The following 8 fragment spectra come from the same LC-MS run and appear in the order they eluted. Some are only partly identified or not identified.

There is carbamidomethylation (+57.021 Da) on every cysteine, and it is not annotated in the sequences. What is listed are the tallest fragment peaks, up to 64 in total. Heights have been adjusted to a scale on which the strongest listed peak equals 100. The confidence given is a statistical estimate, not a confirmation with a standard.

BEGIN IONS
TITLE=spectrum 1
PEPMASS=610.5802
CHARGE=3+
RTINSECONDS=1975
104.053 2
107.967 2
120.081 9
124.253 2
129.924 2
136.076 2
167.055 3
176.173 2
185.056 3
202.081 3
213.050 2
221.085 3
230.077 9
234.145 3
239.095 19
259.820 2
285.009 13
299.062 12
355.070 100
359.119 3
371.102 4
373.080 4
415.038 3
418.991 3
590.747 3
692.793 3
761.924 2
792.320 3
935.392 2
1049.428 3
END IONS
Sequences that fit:
* NDESGFMNDDDNKNSK 0.90
Intensity explained: 18%
Backbone bonds with an ion: 5 of 15
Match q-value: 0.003
Precursor neutral mass: 1828.719 Da
Explained peaks:
- 104.05: imm(M)
- 120.08: imm(F)
- 202.08: a2
- 213.05: b2-17
- 230.08: b2
- 234.15: y2
- 359.12: b3
- 590.75: y10^2
- 692.79: y12^2
- 792.32: y14-17^2

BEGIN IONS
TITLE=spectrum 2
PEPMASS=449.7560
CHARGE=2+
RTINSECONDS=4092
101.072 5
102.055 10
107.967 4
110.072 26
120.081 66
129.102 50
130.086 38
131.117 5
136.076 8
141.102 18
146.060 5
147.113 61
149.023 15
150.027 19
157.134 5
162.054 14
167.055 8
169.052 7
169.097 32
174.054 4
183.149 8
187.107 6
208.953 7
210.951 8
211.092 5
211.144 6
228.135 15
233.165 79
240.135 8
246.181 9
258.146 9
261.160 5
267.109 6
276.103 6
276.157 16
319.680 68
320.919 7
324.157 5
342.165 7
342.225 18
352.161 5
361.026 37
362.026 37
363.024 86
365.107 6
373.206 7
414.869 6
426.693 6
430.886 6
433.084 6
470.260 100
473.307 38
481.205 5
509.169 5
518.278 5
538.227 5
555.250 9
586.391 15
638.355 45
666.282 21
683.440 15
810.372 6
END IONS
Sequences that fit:
* LFPAPPEK 0.75
Precursor neutral mass: 897.497 Da
Explained peaks:
- 102.06: imm(E)
- 120.08: imm(F)
- 129.10: y1-18
- 130.09: y1-17
- 141.10: internal PA-28
- 147.11: y1
- 169.10: internal PA
- 233.17: a2
- 258.15: y2-18
- 261.16: b2
- 276.16: y2
- 319.68: y6^2
- 324.16: internal PPE
- 373.21: y3
- 470.26: y4
- 638.36: y6

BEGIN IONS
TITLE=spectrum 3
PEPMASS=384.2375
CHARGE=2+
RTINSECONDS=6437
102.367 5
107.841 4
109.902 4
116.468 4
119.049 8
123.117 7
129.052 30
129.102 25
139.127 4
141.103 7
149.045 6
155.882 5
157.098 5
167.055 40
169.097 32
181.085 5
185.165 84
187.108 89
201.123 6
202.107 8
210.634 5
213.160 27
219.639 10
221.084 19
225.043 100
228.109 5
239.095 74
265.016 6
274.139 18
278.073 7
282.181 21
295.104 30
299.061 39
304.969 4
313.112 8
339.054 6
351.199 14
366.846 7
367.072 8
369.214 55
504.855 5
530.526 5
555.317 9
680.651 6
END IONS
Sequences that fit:
* VLPALSPA 0.35
Precursor neutral mass: 766.460 Da
Explained peaks:
- 169.10: y2-18
- 185.17: a2
- 187.11: y2
- 213.16: b2
- 274.14: y3
- 282.18: internal LPA
- 369.21: y4-18
- 555.32: y6

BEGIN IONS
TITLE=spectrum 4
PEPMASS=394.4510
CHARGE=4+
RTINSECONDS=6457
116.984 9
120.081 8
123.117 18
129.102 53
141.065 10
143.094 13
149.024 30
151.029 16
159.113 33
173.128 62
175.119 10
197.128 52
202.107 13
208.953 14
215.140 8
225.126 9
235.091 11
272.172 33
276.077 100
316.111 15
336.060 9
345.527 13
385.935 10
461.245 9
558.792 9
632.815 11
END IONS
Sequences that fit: unassigned
Precursor neutral mass: 1573.775 Da

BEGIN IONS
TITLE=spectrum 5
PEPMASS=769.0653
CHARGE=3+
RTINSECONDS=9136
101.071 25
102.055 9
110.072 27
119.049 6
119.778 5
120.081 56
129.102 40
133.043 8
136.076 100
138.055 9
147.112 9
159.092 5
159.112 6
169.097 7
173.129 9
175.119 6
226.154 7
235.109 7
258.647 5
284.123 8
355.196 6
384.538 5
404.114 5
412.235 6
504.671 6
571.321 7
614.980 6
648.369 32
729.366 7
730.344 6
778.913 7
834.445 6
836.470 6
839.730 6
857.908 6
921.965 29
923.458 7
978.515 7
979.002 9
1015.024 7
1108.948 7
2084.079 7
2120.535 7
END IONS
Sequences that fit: unidentified
Precursor neutral mass: 2304.174 Da

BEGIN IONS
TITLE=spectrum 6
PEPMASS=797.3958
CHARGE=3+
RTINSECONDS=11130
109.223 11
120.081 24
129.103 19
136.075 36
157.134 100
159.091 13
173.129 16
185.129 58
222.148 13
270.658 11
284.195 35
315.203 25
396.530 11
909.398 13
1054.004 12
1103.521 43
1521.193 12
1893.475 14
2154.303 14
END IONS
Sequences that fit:
* AIVVDPVHGFMYWTDWGTPAK 0.60
Precursor neutral mass: 2389.166 Da
Explained peaks:
- 120.08: imm(F)
- 129.10: y1-18
- 136.08: imm(Y)
- 157.13: a2
- 159.09: imm(W)
- 185.13: b2
- 284.20: b3
- 315.20: y3
- 1054.00: y18^2
- 1103.52: y19^2

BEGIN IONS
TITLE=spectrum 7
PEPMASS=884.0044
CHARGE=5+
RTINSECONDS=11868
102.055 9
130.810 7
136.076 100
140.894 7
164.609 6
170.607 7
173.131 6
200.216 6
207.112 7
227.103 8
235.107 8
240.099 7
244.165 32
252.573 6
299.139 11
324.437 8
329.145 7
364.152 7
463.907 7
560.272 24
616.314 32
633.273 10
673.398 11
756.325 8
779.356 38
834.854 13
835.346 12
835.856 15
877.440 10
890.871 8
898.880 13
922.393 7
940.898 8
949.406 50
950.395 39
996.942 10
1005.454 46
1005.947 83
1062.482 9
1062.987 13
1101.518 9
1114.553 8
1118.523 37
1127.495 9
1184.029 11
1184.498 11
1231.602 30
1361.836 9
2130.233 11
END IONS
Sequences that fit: no reliable match
Precursor neutral mass: 4414.986 Da

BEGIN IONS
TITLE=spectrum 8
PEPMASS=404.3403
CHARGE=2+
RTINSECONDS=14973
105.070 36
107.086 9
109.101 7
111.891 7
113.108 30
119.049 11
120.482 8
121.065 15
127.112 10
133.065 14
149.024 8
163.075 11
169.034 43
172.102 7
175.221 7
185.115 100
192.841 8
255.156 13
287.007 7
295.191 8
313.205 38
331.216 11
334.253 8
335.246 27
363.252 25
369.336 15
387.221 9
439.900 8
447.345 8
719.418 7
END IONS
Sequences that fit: unidentified
Precursor neutral mass: 806.666 Da

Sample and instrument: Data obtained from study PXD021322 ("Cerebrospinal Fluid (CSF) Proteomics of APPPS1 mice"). The sample material stems from Mus musculus. The study explores proteome changes in the cerebrospinal fluid of APPPS1 transgenic mice, a model of β-amyloidosis, across age and disease. The aim is to relate cerebrospinal fluid protein changes to disease-state microglia signatures. Conditions of this sample: material: cerebrospinal fluid; time: adult. Cleavage enzyme: trypsin. Mass spectrometer: Q Exactive. Fragmentation method: HCD.